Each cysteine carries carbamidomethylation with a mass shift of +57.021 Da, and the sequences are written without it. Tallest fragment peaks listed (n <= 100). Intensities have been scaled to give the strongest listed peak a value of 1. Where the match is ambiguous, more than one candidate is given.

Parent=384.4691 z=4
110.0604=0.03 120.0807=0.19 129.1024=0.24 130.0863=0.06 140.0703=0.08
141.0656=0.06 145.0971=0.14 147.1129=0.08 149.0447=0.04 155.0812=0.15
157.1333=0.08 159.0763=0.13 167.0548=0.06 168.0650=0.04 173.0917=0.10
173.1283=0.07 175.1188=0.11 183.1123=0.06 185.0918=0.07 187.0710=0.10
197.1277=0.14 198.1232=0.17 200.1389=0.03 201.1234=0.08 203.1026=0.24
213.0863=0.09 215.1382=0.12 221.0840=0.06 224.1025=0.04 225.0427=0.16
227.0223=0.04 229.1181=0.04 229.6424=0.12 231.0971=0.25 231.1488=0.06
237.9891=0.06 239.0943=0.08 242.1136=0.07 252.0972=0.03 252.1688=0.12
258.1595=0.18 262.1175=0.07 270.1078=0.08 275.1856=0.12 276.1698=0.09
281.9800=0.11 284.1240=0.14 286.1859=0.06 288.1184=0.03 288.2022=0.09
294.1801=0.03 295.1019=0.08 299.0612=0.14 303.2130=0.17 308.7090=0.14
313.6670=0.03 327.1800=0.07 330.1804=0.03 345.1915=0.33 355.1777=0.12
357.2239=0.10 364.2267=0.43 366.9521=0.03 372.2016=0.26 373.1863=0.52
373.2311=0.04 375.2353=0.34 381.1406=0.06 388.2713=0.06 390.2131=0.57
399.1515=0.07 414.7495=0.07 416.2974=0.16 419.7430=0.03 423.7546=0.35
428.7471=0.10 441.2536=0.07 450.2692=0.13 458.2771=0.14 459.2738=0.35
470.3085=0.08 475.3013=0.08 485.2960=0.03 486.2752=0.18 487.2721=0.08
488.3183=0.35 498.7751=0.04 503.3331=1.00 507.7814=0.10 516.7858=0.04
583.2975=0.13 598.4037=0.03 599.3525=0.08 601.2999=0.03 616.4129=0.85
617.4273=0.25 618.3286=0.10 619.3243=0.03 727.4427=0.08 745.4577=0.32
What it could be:
1. KFNLDATELSIRK | near certain, 99%
Modified residues: none; Calculated mass: 1533.8515 Da; Source protein: Syntaxin-6 (STX6, O43752); Species: Homo sapiens; Neutral mass: 1533.847 Da; Order not shown by the fragments: K1-F2
Fragment annotation:
mz,ion
147.1129,y1 +K
303.2130,y2 +R
416.2974,y3 +I
503.3331,y4 +S
252.1688,y4^2
616.4129,y5 +L
308.7090,y5^2
745.4577,y6 +E
373.2311,y6^2
423.7546,y7^2 +T
459.2738,y8^2 +A
516.7858,y9^2 +D
276.1698,b2 +KF
390.2131,b3 +N
618.3286,b5 +LD
129.1024,y1-H2O
130.0863,y1-NH3
286.1859,y2-NH3
200.1389,y3-NH3^2
598.4037,y5-H2O
727.4427,y6-H2O
364.2267,y6-H2O^2
414.7495,y7-H2O^2
450.2692,y8-H2O^2
507.7814,y9-H2O^2
258.1595,b2-H2O
372.2016,b3-H2O
373.1863,b3-NH3
486.2752,b4-NH3
601.2999,b5-NH3
145.0971,int. AT-CO
155.0812,int. AT-H2O
159.0763,int. DA-CO
173.0917,int. AT
173.1283,int. LS-CO
183.1123,int. LS-H2O
187.0710,int. DA
201.1234,int. LS
203.1026,int. TE-CO
213.0863,int. TE-H2O
229.1181,int. LD
231.0971,int. TE
262.1175,int. FN
270.1078,int. DAT-H2O
288.1184,int. DAT
357.2239,int. SIR
470.3085,int. LSIR
120.0807,immonium F

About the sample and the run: The sample was obtained from Homo sapiens. The digestion used trypsin. Which fragmentation method? HCD.